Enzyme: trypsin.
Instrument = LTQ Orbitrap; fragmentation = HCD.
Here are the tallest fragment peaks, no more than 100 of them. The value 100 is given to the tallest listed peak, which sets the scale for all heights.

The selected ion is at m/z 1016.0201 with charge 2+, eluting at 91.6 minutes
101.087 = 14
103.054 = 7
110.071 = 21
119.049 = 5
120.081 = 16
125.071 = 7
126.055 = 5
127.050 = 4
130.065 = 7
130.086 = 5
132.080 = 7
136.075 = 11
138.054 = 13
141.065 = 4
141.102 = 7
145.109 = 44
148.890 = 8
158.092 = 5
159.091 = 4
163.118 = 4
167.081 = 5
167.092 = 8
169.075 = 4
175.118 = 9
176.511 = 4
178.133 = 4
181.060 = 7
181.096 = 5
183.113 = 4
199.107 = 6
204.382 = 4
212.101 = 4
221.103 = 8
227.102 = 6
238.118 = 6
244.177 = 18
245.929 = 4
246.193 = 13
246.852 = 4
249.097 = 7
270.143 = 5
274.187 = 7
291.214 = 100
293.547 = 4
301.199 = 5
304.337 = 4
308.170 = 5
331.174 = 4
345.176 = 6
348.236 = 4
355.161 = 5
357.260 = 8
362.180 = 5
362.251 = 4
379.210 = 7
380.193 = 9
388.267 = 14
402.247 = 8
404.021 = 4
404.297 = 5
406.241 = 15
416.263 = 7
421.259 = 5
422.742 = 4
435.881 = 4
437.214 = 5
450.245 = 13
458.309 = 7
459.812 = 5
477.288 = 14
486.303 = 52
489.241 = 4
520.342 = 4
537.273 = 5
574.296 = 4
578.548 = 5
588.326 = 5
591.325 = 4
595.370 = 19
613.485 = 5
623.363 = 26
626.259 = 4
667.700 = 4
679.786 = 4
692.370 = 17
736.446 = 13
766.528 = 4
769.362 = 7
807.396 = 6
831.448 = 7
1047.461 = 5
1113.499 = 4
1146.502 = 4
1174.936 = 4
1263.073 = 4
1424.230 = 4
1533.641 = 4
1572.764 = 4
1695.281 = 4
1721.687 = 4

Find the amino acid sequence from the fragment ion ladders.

Precursor m/z = 1016.0201, charge = 2+, neutral mass = 2030.026 Da.

y ions read from the C-terminal end; the starting point is water plus a proton (19.018):
y1 291.214: +272.196 = K(+144.10)
y2 406.241: +115.027 = D
y4 591.325: +185.084 = perhaps A + N, or G + Q (order unknown)
y5 692.370: +101.045 = T
y6 807.396: +115.026 = D
Between the last y ion and the whole peptide (MH+): 1223.64 = a gap, left open

Series: b; read from: N-terminus; start: a proton (1.007):
b1 244.177: +243.170 = V with the terminal +144.10
b2 357.260: +113.083 = L/I
b3 486.303: +129.043 = E
b4 623.363: +137.060 = H
b5 736.446: +113.083 = L/I

Given the precursor mass, the b ion at 736.446 and the y ion at 807.396 break bonds that are 488.20 apart: a gap, left open

The steps fix [iTRAQ4plex]-VLEHL{488.20}DT{185.084}DK[iTRAQ4plex], where a mass stands for residues that they leave open. Leu and Ile weigh the same, so both are written L.

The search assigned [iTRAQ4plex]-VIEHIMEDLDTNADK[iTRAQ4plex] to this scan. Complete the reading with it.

488.20: MEDL, 488.194 by calculation
185.084: NA, 185.080 by calculation
Total: 2030.023 Da calculated, 2030.026 Da from the precursor.

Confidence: 0.99
Peak labels:
m/z 291.214: y1
m/z 486.303: b3
m/z 145.109: cleaved tag
m/z 623.363: b4
m/z 110.071: imm H
m/z 595.370: a4
m/z 244.177: b1
m/z 692.370: y5
m/z 406.241: y2
m/z 736.446: b5
m/z 380.193: internal IEH
m/z 357.260: b2
m/z 274.187: y1-17
m/z 458.309: a3
m/z 769.362: b12-17^2
m/z 807.396: y6
m/z 362.180: internal IEH-18
m/z 574.296: y4-17
m/z 591.325: y4